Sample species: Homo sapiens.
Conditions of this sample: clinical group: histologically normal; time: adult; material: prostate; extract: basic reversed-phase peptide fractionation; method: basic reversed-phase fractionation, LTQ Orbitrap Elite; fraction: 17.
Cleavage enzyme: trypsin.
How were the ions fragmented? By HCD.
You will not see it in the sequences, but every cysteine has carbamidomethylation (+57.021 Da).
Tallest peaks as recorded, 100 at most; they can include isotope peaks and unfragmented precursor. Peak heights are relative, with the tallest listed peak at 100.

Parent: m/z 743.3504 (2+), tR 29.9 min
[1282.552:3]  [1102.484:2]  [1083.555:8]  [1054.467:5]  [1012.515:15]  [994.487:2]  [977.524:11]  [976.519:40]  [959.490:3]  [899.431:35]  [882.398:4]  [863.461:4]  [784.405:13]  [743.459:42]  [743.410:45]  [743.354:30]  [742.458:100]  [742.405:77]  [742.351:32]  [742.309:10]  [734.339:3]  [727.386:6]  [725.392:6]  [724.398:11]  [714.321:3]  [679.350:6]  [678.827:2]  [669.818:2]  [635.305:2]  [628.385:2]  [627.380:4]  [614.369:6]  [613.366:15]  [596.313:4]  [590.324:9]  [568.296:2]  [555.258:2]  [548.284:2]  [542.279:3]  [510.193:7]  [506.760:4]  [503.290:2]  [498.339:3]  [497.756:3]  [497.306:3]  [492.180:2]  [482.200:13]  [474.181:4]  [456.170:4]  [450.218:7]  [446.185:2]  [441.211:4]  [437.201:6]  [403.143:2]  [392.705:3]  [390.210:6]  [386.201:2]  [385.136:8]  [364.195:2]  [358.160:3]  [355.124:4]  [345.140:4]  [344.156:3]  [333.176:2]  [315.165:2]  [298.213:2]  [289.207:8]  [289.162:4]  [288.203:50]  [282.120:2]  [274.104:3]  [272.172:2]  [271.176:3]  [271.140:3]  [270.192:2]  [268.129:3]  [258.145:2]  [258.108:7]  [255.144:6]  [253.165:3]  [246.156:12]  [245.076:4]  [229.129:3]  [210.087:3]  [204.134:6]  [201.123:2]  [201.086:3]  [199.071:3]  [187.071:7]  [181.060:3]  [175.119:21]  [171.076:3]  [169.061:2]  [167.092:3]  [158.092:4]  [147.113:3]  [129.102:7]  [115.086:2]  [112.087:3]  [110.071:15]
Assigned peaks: 175.119 (y1+ +R), 289.162 (y3+ +GG), 390.210 (y4+ +T), 503.290 (y5+ +L), 590.324 (y6+ +S), 727.386 (y7+ +H), 364.195 (y7++), 784.405 (y8+ +G), 392.705 (y8++), 899.431 (y9+ +N(deam)), 450.218 (y9++), 1012.515 (y10+ +L), 506.760 (y10++), 1083.555 (y11+ +A), 542.279 (y11++), 635.305 (y13++ +GE), 678.827 (y14++ +S), 274.104 (b3+ +ESG), 403.143 (b4+ +E), 474.181 (b5+ +A), 158.092 (y1-NH3+), 882.398 (y9-NH3+), 441.211 (y9-H2O++), 497.756 (y10-H2O++), 669.818 (y14-H2O++), 199.071 (b2-H2O+), 385.136 (b4-H2O+), 456.170 (b5-H2O+), 446.185 (a5+), 734.339 (parent-H2O++), 258.108 (internal GEA), 282.120 (internal GHS), 345.140 (internal SGEA), 110.071 (H immonium), 112.087 (R-NH3 immonium)
Suggested sequence: ESGEALN(deam)GHSLTGGR
Confidence: high, 99%
Modified residues: deamidation on N7; Molecular formula: C59H96N20O25; Theoretical neutral mass: 1484.6855 Da; Error: +0.5 ppm; Backbone bonds with an ion: 13 of 14